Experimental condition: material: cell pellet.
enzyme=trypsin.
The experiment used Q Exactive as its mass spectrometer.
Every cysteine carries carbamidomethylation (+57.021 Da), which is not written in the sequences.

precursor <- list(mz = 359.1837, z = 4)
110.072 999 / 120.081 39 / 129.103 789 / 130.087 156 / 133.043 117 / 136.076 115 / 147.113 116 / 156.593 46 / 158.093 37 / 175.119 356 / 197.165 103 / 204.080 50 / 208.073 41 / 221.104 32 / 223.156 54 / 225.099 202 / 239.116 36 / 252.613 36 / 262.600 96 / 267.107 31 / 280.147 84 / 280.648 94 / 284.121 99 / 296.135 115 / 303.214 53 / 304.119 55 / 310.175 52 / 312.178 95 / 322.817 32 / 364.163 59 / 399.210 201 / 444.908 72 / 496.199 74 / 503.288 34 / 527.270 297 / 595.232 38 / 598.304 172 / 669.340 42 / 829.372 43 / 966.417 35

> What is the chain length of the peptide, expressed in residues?
Length: 13 residues.

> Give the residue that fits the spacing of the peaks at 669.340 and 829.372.
gap=160.032; residue=cysteine (C) with carbamidomethylation; residue mass=160.031

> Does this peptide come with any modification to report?
No modifications to list.

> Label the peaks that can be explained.
imm(H) at 110.07; imm(C(cam)) at 133.04; y2(2+) at 156.59; y1-NH3 at 158.09; y1 at 175.12; internal-SH at 225.10; internal-EH-CO at 239.12; internal-EH at 267.11; internal-ASH at 296.14; y2 at 312.18; y9(3+) at 322.82; internal-PEH at 364.16; y3 at 399.21; y5 at 527.27; internal-PEHCA at 595.23; y6 at 598.30; y7 at 669.34; y8 at 829.37

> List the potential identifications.
  KLPEHCAAGASHR [near certain]

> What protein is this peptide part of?
Valine--tRNA ligase (valS, A0AA87NSA3, Treponema medium), residues 710 to 722.

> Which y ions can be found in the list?
y1, y2, y3, y5, y6, y7, y8 and y9.